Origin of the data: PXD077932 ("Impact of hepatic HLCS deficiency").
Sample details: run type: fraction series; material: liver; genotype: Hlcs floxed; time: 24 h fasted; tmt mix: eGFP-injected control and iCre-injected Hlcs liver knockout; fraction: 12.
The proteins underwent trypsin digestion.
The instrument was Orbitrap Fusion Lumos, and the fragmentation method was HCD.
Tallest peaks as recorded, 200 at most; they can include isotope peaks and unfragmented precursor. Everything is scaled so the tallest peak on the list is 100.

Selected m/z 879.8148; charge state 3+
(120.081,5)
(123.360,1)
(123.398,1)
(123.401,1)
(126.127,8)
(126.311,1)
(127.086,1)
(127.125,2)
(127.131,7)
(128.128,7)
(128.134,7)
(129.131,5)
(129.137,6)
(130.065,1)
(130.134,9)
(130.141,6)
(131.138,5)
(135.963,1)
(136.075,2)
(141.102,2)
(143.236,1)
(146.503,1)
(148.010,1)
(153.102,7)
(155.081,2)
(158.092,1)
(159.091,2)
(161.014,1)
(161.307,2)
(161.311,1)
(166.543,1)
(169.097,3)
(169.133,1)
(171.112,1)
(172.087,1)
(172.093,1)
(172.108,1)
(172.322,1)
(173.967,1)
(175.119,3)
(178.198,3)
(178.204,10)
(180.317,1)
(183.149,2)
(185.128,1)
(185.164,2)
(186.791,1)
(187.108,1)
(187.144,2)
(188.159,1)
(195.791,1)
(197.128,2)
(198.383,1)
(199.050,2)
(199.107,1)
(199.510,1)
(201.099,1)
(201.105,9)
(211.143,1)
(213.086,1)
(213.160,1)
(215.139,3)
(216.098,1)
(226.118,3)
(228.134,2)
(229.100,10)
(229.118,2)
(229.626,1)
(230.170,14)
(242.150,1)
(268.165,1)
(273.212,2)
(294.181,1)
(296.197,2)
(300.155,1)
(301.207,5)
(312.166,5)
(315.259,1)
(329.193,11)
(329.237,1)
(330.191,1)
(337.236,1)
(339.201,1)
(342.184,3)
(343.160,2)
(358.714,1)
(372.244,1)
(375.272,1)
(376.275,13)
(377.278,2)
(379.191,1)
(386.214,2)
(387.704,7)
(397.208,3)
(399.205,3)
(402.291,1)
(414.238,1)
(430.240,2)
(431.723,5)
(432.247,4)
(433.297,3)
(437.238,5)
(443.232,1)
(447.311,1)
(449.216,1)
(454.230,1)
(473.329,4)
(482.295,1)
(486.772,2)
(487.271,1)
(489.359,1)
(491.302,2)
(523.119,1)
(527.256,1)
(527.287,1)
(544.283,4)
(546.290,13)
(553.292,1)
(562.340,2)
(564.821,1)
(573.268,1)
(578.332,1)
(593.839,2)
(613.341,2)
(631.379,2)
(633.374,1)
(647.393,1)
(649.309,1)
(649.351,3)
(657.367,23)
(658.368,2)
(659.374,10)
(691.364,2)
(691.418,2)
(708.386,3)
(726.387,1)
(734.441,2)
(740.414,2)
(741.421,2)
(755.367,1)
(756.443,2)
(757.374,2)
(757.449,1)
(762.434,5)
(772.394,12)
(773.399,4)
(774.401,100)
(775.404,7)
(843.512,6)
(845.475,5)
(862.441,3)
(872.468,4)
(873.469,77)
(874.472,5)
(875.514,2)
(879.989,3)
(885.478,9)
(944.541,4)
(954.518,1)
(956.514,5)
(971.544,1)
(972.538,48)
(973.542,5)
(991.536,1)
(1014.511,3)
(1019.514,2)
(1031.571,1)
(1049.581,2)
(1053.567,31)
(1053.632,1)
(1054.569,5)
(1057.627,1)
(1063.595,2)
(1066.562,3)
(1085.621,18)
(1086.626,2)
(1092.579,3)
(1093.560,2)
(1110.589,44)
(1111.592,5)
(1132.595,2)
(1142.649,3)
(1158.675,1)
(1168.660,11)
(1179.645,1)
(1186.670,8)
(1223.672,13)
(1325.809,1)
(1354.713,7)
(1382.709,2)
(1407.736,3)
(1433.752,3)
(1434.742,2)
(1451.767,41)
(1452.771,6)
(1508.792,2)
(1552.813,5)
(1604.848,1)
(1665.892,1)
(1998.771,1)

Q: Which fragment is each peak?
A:
reporter ion: 126.127
internal-GP-28: 127.086
reporter ion: 127.125
reporter ion: 127.131
reporter ion: 128.128
reporter ion: 128.134
reporter ion: 129.131
reporter ion: 129.137
reporter ion: 130.134
reporter ion: 130.141
reporter ion: 131.138
internal-PA-28: 141.102
internal-GP: 155.081
y1-17: 158.092
internal-PA: 169.097
internal-LG: 171.112
y1: 175.119
internal-AL: 185.128
internal-VL-28: 185.164
internal-LT-28: 187.144
internal-LT-18: 197.128
internal-TP: 199.107
internal-PM-28: 201.105
internal-VL: 213.160
internal-LT: 215.139
internal-NT: 216.098
internal-GPA: 226.118
internal-NL: 228.134
internal-PM: 229.100
internal-LD: 229.118
cleaved tag: 230.170
internal-LGP: 268.165
a1: 273.212
internal-ALD: 300.155
b1: 301.207
y3-17: 312.166
y3: 329.193
internal-LGPA: 339.201
internal-PML: 342.184
internal-NLD: 343.160
internal-PALD: 397.208
internal-PMLG: 399.205
b2-18: 414.238
y4: 430.240
b2: 432.247
internal-LTPM: 443.232
y5-17: 527.256
y10^2: 527.287
y5: 544.283
b3: 546.290
a4: 631.379
y6: 657.367
y6 M+1: 658.368
b4: 659.374
y14^2: 726.387
y7-17: 755.367
b5-17: 757.374
y7: 772.394
y7 M+1: 773.399
b5: 774.401
b5 M+1: 775.404
a6: 845.475
b6: 873.469
b6 M+1: 874.472
y8: 885.478
a7: 944.541
b7-18: 954.518
y9: 956.514
b7: 972.538
b7 M+1: 973.542
y10: 1053.567
y10 M+1: 1054.569
a8: 1057.627
b8: 1085.621
b8 M+1: 1086.626
y11-18: 1092.579
y11-17: 1093.560
y11: 1110.589
y11 M+1: 1111.592
a9: 1158.675
b9-18: 1168.660
b9: 1186.670
y12: 1223.672
y13: 1354.713
y14-18: 1433.752
y14: 1451.767
y14 M+1: 1452.771
y15: 1552.813
y16: 1665.892

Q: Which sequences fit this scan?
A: (+229.16)-AMNLDVVLTPMLGPALDLNTPGR, 99%

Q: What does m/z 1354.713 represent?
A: m/z 1354.713 corresponds to y13, i.e. the last 13 residues (MLGPALDLNTPGR), charge 1+.

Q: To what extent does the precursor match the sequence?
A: Since the calculated m/z is 879.8150, the error works out to -0.3 ppm.

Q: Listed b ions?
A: b1, b2, b3, b4, b5, b6, b7, b8 and b9.

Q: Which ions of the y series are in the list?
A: y1, y3, y4, y5, y6, y7, y8, y9, y10, y11, y12, y13, y14, y15 and y16.